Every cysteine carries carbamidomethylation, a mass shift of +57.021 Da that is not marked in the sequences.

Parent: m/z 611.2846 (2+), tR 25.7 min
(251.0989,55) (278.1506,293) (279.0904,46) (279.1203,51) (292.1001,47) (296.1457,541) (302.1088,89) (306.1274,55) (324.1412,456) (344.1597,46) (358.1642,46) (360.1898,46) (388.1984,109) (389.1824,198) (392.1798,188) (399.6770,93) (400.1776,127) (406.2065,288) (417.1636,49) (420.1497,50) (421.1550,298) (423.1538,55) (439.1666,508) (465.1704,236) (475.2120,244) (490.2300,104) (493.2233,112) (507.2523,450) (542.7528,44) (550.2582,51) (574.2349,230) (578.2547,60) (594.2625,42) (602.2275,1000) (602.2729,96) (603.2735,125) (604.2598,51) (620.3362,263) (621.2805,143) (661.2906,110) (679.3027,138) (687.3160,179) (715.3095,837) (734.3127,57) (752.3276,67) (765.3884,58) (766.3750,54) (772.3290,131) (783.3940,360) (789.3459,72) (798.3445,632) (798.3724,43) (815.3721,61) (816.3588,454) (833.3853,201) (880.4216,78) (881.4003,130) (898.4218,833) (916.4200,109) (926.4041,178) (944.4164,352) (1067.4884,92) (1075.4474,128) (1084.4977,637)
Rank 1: HWDYLTQMK
Certainty: very strong
Theoretical neutral mass: 1220.5648 Da
Precursor mass error: -8.3 ppm
Matched intensity: 81%
Backbone bonds with an ion: 8 of 8
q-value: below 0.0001
Order not fixed by the main ion series: none
Assigned peaks:
y2 278.1506
a2 296.1457
int WD 302.1088
b2-H2O 306.1274
b2 324.1412
y3-H2O 388.1984
y3-NH3 389.1824
b6-H2O²⁺ 399.6770
y3 406.2065
b3-H2O 421.1550
b3 439.1666
int WDY 465.1704
y4-NH3 490.2300
int DYLT 493.2233
y4 507.2523
y8²⁺ 542.7528
a4 574.2349
int WDYL 578.2547
b4 602.2275
p-H2O²⁺ 602.2729
y5 620.3362
a5 687.3160
b5 715.3095
y6-H2O 765.3884
y6-NH3 766.3750
y6 783.3940
b6-H2O 798.3445
b6 816.3588
y7-NH3 881.4003
y7 898.4218
a7 916.4200
b7-H2O 926.4041
b7 944.4164
b8 1075.4474
y8 1084.4977

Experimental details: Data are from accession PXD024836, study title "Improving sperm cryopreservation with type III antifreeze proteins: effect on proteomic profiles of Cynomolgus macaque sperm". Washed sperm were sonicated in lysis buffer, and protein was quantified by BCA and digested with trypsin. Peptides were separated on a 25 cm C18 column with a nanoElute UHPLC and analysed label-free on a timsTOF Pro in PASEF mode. Recorded for this sample: organism: Macaca fascicularis; material: sperm. Digestion protease: trypsin. Measurements were performed with timsTOF Pro as the instrument.